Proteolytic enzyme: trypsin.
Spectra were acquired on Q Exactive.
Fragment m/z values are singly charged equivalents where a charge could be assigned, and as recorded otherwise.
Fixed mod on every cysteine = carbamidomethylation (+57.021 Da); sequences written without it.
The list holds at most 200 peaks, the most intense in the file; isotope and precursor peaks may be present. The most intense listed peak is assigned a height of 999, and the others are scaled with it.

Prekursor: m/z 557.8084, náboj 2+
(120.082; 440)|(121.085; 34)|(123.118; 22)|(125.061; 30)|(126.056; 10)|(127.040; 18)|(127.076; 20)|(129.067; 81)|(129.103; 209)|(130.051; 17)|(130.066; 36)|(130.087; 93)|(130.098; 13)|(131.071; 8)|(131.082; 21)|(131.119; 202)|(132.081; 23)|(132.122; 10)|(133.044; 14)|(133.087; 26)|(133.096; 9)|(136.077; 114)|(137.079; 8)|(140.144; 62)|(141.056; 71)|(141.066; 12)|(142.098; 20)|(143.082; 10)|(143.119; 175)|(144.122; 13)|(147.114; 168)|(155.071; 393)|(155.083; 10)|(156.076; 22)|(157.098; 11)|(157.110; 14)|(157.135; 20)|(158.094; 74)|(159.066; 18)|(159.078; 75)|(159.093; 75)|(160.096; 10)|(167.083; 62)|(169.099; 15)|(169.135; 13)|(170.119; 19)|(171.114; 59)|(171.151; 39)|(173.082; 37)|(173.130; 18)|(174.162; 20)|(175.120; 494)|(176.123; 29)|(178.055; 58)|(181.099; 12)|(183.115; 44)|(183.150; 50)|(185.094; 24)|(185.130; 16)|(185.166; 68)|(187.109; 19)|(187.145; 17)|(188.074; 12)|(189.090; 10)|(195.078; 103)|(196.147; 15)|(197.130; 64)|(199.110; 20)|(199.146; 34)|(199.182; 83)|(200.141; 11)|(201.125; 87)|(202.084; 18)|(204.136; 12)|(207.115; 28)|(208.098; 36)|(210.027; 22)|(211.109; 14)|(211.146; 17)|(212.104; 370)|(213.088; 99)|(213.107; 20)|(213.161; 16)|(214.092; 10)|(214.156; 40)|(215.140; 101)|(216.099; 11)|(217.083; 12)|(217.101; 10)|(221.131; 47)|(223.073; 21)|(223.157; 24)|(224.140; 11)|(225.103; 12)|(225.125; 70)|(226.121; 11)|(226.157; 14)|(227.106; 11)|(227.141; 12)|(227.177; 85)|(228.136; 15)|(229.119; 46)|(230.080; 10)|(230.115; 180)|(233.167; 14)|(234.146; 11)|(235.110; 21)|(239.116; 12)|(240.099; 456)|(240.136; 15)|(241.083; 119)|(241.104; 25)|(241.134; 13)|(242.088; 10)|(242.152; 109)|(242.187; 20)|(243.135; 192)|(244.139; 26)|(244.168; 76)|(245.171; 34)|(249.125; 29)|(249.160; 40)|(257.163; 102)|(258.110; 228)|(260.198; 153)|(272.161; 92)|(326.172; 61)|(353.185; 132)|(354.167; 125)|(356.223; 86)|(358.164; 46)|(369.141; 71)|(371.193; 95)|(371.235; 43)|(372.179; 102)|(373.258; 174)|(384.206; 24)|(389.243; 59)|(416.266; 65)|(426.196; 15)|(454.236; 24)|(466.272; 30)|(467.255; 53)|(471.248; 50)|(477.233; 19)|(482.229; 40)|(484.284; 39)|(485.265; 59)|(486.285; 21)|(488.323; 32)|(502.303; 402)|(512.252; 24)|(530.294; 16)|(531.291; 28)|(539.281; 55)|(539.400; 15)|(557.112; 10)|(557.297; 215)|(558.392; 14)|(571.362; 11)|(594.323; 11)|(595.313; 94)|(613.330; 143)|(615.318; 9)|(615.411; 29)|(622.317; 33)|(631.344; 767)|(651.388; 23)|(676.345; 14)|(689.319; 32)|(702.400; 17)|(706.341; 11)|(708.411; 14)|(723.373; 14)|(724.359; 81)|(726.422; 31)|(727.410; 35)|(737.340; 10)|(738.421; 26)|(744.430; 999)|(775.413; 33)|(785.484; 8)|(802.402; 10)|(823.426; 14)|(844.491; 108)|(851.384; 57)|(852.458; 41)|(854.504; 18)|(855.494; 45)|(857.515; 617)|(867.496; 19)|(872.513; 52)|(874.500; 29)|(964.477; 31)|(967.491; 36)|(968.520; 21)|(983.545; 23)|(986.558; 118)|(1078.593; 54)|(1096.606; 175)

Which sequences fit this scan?
- QEILEEVVR [0.99]

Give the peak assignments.
157.110,y1-H2O
158.094,y1-NH3
171.151,int VV-CO
175.120,y1
176.123,y1 13C
199.146,int VV
199.182,int IL-CO
201.125,int EV-CO
211.109,int EV-H2O
215.140,int EI-CO
225.125,int EI-H2O
227.177,int IL
229.119,int EV
230.115,a2
240.099,b2-H2O
241.083,b2-NH3
241.104,b2-H2O 13C
242.088,b2-NH3 13C
243.135,int EI
244.139,int EI 13C
257.163,y2-NH3
258.110,b2
353.185,b3-H2O
354.167,b3-NH3
358.164,int EEV
371.193,b3
372.179,int LEE
373.258,y3
466.272,b4-H2O
467.255,b4-NH3
471.248,int LEEV
484.284,b4
485.265,y8-NH3^2
502.303,y4
595.313,b5-H2O
631.344,y5
724.359,b6-H2O
726.422,y6-H2O
727.410,y6-NH3
744.430,y6
823.426,b7-H2O
857.515,y7
986.558,y8

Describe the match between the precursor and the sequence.
That is an error of -0.7 ppm, since the calculated m/z is 557.8088.